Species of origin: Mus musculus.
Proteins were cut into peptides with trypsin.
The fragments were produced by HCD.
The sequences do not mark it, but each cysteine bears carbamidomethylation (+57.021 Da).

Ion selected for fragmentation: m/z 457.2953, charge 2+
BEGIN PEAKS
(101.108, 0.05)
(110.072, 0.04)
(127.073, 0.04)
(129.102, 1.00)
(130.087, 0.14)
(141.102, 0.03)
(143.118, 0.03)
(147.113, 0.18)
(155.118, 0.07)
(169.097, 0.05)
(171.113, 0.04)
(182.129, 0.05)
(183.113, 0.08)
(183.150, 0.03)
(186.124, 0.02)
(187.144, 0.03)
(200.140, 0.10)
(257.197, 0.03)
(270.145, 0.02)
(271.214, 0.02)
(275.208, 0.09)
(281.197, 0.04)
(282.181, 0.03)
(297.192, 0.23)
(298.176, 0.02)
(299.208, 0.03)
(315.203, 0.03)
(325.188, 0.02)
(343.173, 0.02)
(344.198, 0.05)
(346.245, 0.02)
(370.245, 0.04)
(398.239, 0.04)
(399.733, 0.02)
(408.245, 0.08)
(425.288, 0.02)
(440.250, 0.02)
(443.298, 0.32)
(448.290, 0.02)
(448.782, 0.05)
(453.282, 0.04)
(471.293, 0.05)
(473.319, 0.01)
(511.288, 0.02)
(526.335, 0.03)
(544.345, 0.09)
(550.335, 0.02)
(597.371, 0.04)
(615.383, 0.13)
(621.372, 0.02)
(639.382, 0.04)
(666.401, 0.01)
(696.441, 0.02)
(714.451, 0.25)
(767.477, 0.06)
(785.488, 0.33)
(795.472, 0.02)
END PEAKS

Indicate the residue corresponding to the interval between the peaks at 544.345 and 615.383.
The match is alanine (A): gap 71.038, residue mass 71.037.

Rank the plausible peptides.
* KAVATPAKK: 99%

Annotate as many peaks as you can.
[(101.108, "a1"), (129.102, "y1-H2O"), (130.087, "y1-NH3"), (141.102, "int. PA-CO"), (143.118, "int. AV-CO"), (147.113, "y1"), (169.097, "int. PA"), (171.113, "int. AV"), (182.129, "b2-H2O"), (183.113, "b2-NH3"), (200.140, "b2"), (257.197, "y2-H2O"), (270.145, "int. ATP"), (271.214, "a3"), (275.208, "y2"), (281.197, "b3-H2O"), (282.181, "b3-NH3"), (297.192, "int. PAK"), (299.208, "b3"), (346.245, "y3"), (370.245, "b4"), (398.239, "int. TPAK"), (425.288, "y4-H2O"), (443.298, "y4"), (448.290, "parent-H2O 2+"), (448.782, "parent-NH3 2+"), (453.282, "b5-H2O"), (471.293, "b5"), (526.335, "y5-H2O"), (544.345, "y5"), (550.335, "b6-H2O"), (597.371, "y6-H2O"), (615.383, "y6"), (621.372, "b7-H2O"), (639.382, "b7"), (696.441, "y7-H2O"), (714.451, "y7"), (767.477, "b8"), (785.488, "y8")]